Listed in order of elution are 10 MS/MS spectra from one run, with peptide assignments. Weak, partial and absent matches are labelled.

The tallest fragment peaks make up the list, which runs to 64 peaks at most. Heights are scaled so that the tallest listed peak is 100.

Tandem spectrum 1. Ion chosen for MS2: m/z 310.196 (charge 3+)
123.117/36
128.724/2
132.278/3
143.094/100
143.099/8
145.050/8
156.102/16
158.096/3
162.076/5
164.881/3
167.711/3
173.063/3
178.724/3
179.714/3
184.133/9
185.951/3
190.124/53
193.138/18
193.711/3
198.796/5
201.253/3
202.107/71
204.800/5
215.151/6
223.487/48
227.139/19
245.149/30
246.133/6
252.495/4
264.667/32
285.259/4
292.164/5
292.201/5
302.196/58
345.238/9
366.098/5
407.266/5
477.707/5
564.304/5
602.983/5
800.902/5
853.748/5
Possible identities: not identified

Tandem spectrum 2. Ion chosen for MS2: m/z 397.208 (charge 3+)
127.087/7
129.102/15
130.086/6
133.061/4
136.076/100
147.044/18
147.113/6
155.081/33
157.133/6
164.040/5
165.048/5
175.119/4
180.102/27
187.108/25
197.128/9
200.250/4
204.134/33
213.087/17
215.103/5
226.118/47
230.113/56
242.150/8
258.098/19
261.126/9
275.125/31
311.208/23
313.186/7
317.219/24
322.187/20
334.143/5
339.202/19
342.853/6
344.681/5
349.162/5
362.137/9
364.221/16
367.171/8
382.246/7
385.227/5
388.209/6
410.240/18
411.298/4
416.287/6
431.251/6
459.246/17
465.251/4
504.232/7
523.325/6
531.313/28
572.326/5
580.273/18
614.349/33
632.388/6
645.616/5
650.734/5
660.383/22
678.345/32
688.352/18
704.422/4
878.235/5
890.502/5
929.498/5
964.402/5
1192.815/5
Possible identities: unassigned

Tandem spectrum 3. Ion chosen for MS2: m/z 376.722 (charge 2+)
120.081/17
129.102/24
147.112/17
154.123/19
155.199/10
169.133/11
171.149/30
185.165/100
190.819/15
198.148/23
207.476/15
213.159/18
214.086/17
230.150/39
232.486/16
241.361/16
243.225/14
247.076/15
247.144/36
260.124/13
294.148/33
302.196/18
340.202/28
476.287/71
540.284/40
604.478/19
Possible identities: unassigned

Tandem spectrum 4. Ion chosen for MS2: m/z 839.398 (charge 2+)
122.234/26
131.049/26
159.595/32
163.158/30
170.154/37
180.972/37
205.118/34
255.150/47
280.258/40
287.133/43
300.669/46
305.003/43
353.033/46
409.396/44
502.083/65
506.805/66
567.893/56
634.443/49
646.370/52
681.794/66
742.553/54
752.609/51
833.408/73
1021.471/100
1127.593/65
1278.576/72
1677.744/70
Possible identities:
  GTAGIEQGMQESAATAR | 90%
Ion assignments:
122.234/26 n/a
131.049/26 n/a
159.595/32 n/a
163.158/30 n/a
170.154/37 n/a
180.972/37 n/a
205.118/34 n/a
255.150/47 n/a
280.258/40 n/a
287.133/43 b4
300.669/46 n/a
305.003/43 n/a
353.033/46 n/a
409.396/44 n/a
502.083/65 n/a
506.805/66 n/a
567.893/56 n/a
634.443/49 n/a
646.370/52 n/a
681.794/66 n/a
742.553/54 n/a
752.609/51 n/a
833.408/73 y8
1021.471/100 y10
1127.593/65 n/a
1278.576/72 y12
1677.744/70 n/a

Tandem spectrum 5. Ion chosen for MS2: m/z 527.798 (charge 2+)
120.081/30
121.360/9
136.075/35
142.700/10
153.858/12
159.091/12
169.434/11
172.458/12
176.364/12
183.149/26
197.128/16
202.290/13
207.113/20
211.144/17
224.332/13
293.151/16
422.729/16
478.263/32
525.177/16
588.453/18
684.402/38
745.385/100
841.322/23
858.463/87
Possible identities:
  VPLADDVVAR | 70%
Ion assignments:
120.081/30 n/a
121.360/9 n/a
136.075/35 n/a
142.700/10 n/a
153.858/12 n/a
159.091/12 n/a
169.434/11 n/a
172.458/12 n/a
176.364/12 n/a
183.149/26 n/a
197.128/16 b2
202.290/13 n/a
207.113/20 n/a
211.144/17 n/a
224.332/13 n/a
293.151/16 n/a
422.729/16 n/a
478.263/32 y9^2
525.177/16 n/a
588.453/18 n/a
684.402/38 n/a
745.385/100 y7
841.322/23 n/a
858.463/87 y8

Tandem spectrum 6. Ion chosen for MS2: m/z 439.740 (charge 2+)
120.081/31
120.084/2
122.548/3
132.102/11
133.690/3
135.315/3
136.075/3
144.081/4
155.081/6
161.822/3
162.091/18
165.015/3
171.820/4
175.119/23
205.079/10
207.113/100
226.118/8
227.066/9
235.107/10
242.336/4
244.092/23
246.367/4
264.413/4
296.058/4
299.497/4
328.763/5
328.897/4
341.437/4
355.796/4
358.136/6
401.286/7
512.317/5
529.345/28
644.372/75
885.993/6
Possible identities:
  SFDQLLR | 75%
Ion assignments:
120.081/31 imm. F
120.084/2 n/a
122.548/3 n/a
132.102/11 n/a
133.690/3 n/a
135.315/3 n/a
136.075/3 n/a
144.081/4 n/a
155.081/6 n/a
161.822/3 n/a
162.091/18 n/a
165.015/3 n/a
171.820/4 n/a
175.119/23 y1
205.079/10 n/a
207.113/100 a2
226.118/8 n/a
227.066/9 n/a
235.107/10 b2
242.336/4 n/a
244.092/23 internal DQ
246.367/4 n/a
264.413/4 n/a
296.058/4 n/a
299.497/4 n/a
328.763/5 n/a
328.897/4 n/a
341.437/4 n/a
355.796/4 n/a
358.136/6 n/a
401.286/7 y3
512.317/5 y4-NH3
529.345/28 y4
644.372/75 y5
885.993/6 n/a

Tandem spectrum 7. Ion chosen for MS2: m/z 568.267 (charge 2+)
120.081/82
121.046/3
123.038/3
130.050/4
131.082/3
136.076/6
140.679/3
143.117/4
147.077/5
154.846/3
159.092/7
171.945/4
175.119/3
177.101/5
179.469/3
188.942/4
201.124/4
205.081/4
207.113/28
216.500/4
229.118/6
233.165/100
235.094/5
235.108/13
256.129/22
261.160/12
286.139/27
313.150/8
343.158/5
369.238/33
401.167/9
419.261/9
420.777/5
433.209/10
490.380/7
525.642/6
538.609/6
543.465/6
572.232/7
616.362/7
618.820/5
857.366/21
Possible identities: no reliable match

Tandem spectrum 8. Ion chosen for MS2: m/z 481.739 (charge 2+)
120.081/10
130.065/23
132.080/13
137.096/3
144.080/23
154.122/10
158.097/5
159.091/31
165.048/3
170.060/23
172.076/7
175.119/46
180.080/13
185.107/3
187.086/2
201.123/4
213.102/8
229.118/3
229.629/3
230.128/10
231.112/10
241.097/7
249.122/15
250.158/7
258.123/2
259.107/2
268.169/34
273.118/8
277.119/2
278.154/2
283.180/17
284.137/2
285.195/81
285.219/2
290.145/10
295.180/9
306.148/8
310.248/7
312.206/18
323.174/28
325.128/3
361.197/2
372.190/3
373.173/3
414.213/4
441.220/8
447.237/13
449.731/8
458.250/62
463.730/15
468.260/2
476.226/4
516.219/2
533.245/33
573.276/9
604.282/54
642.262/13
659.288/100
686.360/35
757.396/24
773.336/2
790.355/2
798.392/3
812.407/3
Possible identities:
  EFLDPWR | 90%
Ion assignments:
120.081/10 imm. F
130.065/23 n/a
132.080/13 n/a
137.096/3 n/a
144.080/23 n/a
154.122/10 n/a
158.097/5 n/a
159.091/31 imm. W
165.048/3 n/a
170.060/23 n/a
172.076/7 n/a
175.119/46 y1
180.080/13 n/a
185.107/3 n/a
187.086/2 n/a
201.123/4 n/a
213.102/8 n/a
229.118/3 n/a
229.629/3 n/a
230.128/10 n/a
231.112/10 n/a
241.097/7 n/a
249.122/15 a2
250.158/7 n/a
258.123/2 n/a
259.107/2 b2-H2O
268.169/34 n/a
273.118/8 n/a
277.119/2 b2
278.154/2 n/a
283.180/17 n/a
284.137/2 n/a
285.195/81 n/a
285.219/2 n/a
290.145/10 n/a
295.180/9 n/a
306.148/8 n/a
310.248/7 n/a
312.206/18 n/a
323.174/28 n/a
325.128/3 n/a
361.197/2 y2
372.190/3 b3-H2O
373.173/3 n/a
414.213/4 n/a
441.220/8 y3-NH3
447.237/13 n/a
449.731/8 n/a
458.250/62 y3
463.730/15 n/a
468.260/2 n/a
476.226/4 n/a
516.219/2 n/a
533.245/33 n/a
573.276/9 y4
604.282/54 n/a
642.262/13 n/a
659.288/100 n/a
686.360/35 y5
757.396/24 n/a
773.336/2 n/a
790.355/2 n/a
798.392/3 n/a
812.407/3 n/a

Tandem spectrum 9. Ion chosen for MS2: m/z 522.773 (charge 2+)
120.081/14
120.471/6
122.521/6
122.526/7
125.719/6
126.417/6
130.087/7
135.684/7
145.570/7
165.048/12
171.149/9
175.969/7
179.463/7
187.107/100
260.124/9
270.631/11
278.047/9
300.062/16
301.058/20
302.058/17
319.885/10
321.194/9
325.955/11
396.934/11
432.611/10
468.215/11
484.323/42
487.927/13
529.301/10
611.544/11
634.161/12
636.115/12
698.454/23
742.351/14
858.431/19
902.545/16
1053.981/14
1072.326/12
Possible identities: no reliable match

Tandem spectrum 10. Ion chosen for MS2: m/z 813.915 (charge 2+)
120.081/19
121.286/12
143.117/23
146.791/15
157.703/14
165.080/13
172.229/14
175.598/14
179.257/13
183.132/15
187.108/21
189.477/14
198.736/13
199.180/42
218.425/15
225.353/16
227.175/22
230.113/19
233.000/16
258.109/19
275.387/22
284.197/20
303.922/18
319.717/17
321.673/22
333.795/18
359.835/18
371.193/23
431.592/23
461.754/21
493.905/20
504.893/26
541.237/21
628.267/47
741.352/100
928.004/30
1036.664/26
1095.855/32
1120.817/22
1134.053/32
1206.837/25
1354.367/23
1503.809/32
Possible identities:
  LLGIDM[+15.9949]NLLSGEAGHA | 90%
Ion assignments:
120.081/19 n/a
121.286/12 n/a
143.117/23 n/a
146.791/15 n/a
157.703/14 n/a
165.080/13 n/a
172.229/14 n/a
175.598/14 n/a
179.257/13 n/a
183.132/15 n/a
187.108/21 n/a
189.477/14 n/a
198.736/13 n/a
199.180/42 a2
218.425/15 n/a
225.353/16 n/a
227.175/22 b2
230.113/19 n/a
233.000/16 n/a
258.109/19 internal GEA
275.387/22 n/a
284.197/20 b3
303.922/18 n/a
319.717/17 n/a
321.673/22 n/a
333.795/18 n/a
359.835/18 n/a
371.193/23 n/a
431.592/23 n/a
461.754/21 n/a
493.905/20 n/a
504.893/26 n/a
541.237/21 y6
628.267/47 y7
741.352/100 y8
928.004/30 n/a
1036.664/26 n/a
1095.855/32 n/a
1120.817/22 n/a
1134.053/32 n/a
1206.837/25 n/a
1354.367/23 n/a
1503.809/32 n/a

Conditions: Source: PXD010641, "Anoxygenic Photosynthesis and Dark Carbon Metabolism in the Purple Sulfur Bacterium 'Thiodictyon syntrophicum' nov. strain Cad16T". The sample was sourced from Candidatus Thiodictyon syntrophicum str. Cad16. Experimental condition: strain: Cad16T; genome: GCA_002813775.1; material: cells from in situ dialysis bag culture; medium: autotrophic Pfennig's medium II; setting: Lake Cadagno chemocline, in situ. Digestion of the proteins employed trypsin. Instrument and fragmentation method: Q Exactive, HCD.